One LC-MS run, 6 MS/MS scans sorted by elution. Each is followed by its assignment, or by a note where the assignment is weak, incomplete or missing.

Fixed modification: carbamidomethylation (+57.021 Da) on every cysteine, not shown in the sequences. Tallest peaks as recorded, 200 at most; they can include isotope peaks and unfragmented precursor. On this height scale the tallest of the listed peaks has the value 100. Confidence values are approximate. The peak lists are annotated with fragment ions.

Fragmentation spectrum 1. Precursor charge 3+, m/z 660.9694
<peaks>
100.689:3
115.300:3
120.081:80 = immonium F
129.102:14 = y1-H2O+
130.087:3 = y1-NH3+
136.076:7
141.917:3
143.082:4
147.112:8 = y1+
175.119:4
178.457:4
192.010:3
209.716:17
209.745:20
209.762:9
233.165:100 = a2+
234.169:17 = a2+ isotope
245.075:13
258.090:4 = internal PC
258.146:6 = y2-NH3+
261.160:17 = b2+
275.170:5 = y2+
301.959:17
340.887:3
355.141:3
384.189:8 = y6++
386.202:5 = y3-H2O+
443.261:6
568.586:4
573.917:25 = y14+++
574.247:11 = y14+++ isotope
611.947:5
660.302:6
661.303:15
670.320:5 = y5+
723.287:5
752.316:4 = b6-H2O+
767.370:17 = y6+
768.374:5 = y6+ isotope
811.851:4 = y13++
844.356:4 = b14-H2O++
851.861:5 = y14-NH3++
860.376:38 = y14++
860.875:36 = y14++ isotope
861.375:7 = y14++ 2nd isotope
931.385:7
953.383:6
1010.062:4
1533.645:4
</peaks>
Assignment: FLPCDHSLENPHEEQK with an M+1 precursor [fairly confident, 90%]
Modifications: only the fixed ones; Chemical formula: C85H126N24O29S; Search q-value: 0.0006

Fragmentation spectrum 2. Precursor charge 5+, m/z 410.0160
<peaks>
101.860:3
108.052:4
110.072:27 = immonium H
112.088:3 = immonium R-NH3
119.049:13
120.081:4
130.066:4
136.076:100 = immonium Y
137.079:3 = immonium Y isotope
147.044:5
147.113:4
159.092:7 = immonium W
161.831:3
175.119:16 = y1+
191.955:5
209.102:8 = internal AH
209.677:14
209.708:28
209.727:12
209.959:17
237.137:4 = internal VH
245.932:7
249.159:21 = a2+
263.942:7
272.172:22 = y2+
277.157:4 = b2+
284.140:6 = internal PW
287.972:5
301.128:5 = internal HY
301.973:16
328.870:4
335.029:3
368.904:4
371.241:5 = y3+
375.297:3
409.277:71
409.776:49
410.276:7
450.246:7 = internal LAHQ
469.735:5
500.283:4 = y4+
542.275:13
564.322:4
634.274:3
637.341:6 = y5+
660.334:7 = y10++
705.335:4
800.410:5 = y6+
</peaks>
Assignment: YLAHQLPWVHYHEVPR with an M+1 precursor [confident, 98%]
Modifications: none; Chemical formula: C98H137N27O22; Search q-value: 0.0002

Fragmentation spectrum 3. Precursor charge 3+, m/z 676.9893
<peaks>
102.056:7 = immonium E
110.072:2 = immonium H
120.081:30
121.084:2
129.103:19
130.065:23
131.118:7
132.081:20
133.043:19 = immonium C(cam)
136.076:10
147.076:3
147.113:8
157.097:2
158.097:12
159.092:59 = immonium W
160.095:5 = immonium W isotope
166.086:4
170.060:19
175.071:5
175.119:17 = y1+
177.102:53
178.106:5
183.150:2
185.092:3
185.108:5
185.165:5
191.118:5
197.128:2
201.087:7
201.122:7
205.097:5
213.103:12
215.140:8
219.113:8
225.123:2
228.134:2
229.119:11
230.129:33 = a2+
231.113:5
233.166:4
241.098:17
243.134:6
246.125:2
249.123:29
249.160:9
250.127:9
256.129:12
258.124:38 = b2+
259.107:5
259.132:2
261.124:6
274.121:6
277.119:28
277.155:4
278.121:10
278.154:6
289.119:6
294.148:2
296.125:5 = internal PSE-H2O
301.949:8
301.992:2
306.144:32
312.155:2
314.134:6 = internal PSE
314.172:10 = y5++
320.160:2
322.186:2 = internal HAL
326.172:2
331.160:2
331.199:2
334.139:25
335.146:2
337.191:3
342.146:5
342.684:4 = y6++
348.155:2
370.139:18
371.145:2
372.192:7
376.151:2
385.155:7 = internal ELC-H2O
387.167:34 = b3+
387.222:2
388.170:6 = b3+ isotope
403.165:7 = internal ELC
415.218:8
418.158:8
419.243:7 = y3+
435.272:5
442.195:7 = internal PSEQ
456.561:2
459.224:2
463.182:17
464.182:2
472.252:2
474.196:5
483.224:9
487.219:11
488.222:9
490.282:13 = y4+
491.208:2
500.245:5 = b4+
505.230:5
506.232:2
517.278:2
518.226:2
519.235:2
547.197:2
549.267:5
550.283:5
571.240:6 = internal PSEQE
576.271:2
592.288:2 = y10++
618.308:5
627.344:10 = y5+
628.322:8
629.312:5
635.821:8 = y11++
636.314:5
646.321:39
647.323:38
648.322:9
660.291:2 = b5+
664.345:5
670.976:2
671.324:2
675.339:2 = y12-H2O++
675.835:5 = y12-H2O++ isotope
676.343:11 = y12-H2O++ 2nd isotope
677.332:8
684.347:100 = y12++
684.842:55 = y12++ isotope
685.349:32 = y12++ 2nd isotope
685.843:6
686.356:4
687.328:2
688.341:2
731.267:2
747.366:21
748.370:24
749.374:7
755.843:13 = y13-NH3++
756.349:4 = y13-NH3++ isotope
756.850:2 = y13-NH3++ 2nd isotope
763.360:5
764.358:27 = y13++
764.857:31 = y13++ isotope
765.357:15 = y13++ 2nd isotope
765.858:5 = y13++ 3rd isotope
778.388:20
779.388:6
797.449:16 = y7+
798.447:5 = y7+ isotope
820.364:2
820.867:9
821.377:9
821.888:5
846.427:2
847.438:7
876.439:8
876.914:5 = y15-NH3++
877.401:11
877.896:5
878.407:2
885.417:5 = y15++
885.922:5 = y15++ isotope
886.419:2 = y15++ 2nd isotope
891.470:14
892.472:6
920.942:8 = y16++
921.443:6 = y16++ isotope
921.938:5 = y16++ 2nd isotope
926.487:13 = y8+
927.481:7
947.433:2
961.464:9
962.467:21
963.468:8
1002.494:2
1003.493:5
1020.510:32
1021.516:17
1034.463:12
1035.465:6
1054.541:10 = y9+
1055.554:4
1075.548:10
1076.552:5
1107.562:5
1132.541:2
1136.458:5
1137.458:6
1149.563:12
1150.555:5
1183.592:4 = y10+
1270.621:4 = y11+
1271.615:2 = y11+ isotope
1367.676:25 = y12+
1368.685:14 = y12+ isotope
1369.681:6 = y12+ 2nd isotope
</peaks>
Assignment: WAELCPSEQEIGHALMR with an M+2 precursor [confident, 99%]
Modifications: only the fixed ones; Chemical formula: C87H135N25O27S2; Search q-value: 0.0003

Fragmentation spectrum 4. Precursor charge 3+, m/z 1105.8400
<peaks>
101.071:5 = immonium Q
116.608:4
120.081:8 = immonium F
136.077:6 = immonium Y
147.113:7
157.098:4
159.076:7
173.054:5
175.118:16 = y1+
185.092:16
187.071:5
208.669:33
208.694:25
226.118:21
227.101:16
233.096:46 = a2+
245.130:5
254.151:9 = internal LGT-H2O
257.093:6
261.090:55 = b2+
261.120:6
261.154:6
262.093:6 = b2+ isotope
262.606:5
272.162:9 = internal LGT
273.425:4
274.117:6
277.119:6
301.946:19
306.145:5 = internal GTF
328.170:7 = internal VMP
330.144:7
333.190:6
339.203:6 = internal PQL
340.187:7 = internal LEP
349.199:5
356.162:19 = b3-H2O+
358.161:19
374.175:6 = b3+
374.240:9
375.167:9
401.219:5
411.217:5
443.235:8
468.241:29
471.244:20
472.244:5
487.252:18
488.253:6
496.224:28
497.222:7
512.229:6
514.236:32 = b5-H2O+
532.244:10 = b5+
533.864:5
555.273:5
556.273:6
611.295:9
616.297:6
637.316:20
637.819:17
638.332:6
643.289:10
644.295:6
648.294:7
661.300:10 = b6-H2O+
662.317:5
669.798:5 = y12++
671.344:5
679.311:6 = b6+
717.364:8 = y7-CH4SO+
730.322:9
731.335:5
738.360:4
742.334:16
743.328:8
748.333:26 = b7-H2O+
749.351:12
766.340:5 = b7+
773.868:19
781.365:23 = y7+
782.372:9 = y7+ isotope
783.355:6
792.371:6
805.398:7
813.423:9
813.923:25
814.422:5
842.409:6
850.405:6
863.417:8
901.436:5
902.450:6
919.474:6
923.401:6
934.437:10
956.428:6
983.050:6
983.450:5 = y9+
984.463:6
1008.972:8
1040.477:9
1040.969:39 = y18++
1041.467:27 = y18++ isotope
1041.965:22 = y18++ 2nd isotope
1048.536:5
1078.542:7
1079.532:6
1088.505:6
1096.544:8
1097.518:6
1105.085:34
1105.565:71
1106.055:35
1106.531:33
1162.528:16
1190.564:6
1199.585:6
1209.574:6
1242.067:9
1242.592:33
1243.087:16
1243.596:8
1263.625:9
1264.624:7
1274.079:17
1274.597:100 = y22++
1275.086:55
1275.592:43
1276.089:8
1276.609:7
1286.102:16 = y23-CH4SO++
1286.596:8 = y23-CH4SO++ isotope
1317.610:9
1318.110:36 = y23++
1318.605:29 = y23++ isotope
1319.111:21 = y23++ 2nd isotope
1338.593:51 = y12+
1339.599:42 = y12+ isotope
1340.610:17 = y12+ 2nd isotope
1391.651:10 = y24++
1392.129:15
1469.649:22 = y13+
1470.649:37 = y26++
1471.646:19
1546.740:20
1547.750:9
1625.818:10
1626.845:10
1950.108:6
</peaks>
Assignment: EMLGTFSPQLEPYN[+0.9840]HVMPEETTPSGM[+15.9949]FAR with an M+2 precursor [leaning, 80%] or EMLGTFSPQLEPYNHVMPEETTPSGM[+15.9949]FAR with an M+3 precursor [doubtful, 5%] or something else [doubtful, 15%]

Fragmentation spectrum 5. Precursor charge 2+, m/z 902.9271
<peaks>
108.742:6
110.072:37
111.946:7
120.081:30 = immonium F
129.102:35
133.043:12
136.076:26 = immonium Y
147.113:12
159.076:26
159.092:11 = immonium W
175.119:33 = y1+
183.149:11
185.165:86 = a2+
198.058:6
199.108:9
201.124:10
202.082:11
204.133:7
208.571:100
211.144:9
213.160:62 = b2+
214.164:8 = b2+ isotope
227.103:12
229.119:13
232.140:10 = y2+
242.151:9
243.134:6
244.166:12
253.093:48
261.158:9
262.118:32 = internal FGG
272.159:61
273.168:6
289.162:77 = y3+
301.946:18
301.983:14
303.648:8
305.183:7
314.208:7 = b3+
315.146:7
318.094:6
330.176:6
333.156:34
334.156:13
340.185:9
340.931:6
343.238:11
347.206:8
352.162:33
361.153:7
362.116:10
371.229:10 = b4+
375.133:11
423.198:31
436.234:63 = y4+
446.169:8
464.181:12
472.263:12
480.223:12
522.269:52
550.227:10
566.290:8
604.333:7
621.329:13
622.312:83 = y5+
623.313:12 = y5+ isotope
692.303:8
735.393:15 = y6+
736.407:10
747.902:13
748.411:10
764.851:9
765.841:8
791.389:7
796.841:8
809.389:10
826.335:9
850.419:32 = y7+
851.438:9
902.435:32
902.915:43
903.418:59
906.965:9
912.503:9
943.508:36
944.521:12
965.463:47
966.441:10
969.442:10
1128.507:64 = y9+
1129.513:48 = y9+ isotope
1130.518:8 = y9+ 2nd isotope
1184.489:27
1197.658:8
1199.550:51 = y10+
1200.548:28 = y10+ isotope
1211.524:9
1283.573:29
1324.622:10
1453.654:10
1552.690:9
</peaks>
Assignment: LVTGSM[+15.9949]AYDDIWFGGR with an M+1 precursor [confident, 99%]
Modifications: oxidation on M6; Chemical formula: C81H118N20O25S; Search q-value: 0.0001

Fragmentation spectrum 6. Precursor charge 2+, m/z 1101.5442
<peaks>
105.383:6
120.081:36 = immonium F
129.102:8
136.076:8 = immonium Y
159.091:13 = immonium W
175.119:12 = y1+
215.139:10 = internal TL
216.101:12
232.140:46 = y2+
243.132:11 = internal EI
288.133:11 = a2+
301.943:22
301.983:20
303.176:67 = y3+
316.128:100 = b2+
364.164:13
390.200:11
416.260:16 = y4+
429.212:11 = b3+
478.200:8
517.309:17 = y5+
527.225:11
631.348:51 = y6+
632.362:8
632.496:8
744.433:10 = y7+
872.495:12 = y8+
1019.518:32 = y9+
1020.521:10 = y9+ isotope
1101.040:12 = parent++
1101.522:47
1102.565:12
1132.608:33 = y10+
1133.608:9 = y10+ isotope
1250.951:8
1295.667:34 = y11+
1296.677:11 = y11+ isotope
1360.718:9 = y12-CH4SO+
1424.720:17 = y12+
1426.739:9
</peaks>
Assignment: WEISNFEYLM[+15.9949]QLNTLAGR with an M+1 precursor [confident, 98%]
Modifications: oxidation on M10; Chemical formula: C99H149N25O30S; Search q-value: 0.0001

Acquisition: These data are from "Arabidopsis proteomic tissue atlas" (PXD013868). Sample origin: Arabidopsis thaliana. Experimental condition: strain: Columbia-0; genotype: wild type. Proteolysis was carried out with trypsin. Instrument used: Q Exactive HF. Fragmentation used: HCD.